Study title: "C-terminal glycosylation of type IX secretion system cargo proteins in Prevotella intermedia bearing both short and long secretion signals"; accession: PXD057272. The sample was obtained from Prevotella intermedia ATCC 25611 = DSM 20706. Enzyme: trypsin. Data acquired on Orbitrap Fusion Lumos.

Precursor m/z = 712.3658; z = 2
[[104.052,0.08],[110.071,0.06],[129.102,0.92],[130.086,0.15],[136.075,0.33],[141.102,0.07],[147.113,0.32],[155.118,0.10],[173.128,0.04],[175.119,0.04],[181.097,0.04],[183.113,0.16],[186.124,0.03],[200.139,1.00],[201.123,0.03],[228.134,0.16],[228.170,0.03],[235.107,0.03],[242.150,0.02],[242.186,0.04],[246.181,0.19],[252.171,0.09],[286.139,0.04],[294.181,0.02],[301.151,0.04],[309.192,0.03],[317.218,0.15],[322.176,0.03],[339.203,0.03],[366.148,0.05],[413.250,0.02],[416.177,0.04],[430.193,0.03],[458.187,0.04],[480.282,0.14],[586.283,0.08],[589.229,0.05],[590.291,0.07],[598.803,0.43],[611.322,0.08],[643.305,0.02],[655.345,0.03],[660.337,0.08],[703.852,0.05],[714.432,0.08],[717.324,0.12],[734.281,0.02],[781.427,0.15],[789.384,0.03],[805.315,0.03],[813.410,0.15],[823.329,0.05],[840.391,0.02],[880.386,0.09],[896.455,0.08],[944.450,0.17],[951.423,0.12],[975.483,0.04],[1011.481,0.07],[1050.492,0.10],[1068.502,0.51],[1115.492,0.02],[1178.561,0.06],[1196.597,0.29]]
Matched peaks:
m/z 147.113: y(1)
m/z 246.181: y(2)
m/z 317.218: y(3)
m/z 480.282: y(4)
m/z 611.322: y(5)
m/z 781.427: y(7)
m/z 896.455: y(8)
m/z 1011.481: y(9)
m/z 1068.502: y(10)
m/z 1196.597: y(11)
m/z 598.803: y(11)++
m/z 655.345: y(12)++
m/z 228.134: b(2)
m/z 413.250: b(4)
m/z 643.305: b(6)
m/z 813.410: b(8)
m/z 944.450: b(9)
m/z 1178.561: b(11)
m/z 129.102: y(1)-H2O
m/z 130.086: y(1)-NH3
m/z 228.170: y(2)-H2O
m/z 1050.492: y(10)-H2O
m/z 590.291: y(11)-NH3++
m/z 339.203: b(3)-NH3
m/z 200.139: a(2)
m/z 703.852: precursor-NH3++
m/z 186.124: internal-KG
m/z 235.107: internal-YA
m/z 242.186: internal-IK
m/z 286.139: internal-DGL
m/z 301.151: internal-KGD
m/z 366.148: internal-MYA
m/z 416.177: internal-KGDD
m/z 104.052: immonium M
m/z 136.075: immonium Y
Match: NIKGDDGLMYAVK (prob. 99%)
Modified residues: none
Elemental formula: C62H102N16O20S
Precursor error: -0.5 ppm